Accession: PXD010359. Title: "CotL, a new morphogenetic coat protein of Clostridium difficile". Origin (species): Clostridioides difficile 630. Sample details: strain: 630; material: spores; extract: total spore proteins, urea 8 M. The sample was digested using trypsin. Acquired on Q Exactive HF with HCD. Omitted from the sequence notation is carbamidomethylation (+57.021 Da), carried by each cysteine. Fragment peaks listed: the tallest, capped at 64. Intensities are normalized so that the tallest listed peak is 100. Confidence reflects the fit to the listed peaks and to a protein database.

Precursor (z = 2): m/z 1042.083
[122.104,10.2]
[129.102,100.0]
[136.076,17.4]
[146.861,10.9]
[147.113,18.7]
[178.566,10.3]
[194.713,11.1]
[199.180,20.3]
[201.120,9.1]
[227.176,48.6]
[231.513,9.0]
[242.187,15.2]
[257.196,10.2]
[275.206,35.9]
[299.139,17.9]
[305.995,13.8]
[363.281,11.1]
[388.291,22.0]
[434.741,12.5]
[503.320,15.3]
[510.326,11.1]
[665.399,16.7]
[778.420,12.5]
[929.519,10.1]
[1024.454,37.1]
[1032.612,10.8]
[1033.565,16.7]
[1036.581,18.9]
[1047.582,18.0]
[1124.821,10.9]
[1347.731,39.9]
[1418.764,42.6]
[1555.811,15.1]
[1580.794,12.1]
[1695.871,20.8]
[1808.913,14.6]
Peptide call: LIVTTHASNVCGTLIDIKK
Estimated confidence: high
Alternatives: nothing close
Modified residues: only the fixed ones | Formula: C91H159N25O28S | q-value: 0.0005 | Organism: Clostridioides difficile | Neutral mass: 2082.151 Da | Order not fixed by the main ion series: V3-T5, S8-V10, C11-I15
Fragment annotation: y1 (147.113); y2 (275.206); y3 (388.291); y4 (503.320); y9 (1047.582); y12 (1347.731); y13 (1418.764); y14 (1555.811); y14^2 (778.420); b2 (227.176); b6 (665.399); b10 (1036.581); b16 (1695.871); y1-H2O (129.102); y2-H2O (257.196); b5-H2O (510.326); a2 (199.180); prec-NH3^2 (1033.565); internal IK (242.187)